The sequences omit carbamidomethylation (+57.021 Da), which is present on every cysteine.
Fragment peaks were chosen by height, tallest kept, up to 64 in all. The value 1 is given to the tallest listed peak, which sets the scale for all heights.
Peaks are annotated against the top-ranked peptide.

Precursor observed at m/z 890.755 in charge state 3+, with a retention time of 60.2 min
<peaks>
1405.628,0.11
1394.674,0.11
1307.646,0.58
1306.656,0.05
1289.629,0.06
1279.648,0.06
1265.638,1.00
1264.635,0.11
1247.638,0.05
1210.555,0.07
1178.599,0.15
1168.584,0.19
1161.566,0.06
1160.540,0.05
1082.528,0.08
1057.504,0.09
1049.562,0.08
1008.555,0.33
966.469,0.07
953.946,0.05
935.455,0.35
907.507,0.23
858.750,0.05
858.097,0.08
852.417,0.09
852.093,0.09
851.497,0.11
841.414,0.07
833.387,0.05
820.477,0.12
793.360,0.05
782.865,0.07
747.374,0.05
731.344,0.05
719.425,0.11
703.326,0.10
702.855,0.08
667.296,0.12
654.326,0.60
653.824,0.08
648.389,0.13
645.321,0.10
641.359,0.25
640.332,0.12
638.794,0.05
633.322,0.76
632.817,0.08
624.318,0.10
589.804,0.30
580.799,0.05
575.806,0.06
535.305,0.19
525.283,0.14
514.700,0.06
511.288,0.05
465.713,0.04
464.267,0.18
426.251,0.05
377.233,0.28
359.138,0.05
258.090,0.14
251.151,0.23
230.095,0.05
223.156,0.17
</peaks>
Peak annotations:
377.233 y3 +PEK[+4.0251]
464.267 y4 +S
535.305 y5 +A
648.389 y6 +I
719.425 y7 +A
820.477 y8 +T
907.507 y9 +S
1008.555 y10 +T
1168.584 y11 +C
1265.638 y12 +P
633.322 y12^2
1394.674 y13 +E
1210.555 y21^2
251.151 b2 +HI
641.359 b5 +K[+4.0251]EE
851.497 b7 +PL
426.251 b7^2
638.794 b10^2 +S[+79.9663]EE
1405.628 b11 +E
1247.638 y12-18
966.469 y18-98^2
1161.566 y21-98^2
1049.562 b9-98
525.283 b9-98^2
1178.599 b10-98
589.804 b10-98^2
1307.646 b11-98
654.326 b11-98^2
702.855 b12-98^2
782.865 b13-98^2
833.387 b14-98^2
223.156 a2
858.097 parent-98^3
230.095 internal PC-28
258.090 internal PC
359.138 internal PCT
ID: HIK[+4.0251]EEPLS[+79.9663]EEEPCTSTAIASPEK[+4.0251]
Posterior probability: 0.99
Modifications: a SILAC label on K3, phosphorylation on S8 and a SILAC label on K23
Formula: C109H169[2H]8N28O45PS
Calculated mass: 2669.2383 Da
Explained intensity: 76%
Backbone bonds with an ion: 14 of 22
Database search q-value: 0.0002

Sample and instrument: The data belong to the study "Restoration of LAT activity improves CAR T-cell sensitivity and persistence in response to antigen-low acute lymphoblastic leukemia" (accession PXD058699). The sample was taken from Homo sapiens. The sample: strain: Jurkat (CD22BBz CAR clone) co-incubated with NALM6; material: cells; time: 15 min co-incubation; extract: phosphopeptides (TiO2 and Fe-NTA enrichment); fraction: high pH fraction 11. The peptides come from proteins digested with trypsin. The instrument was Q Exactive HF-X, and the fragmentation method was HCD.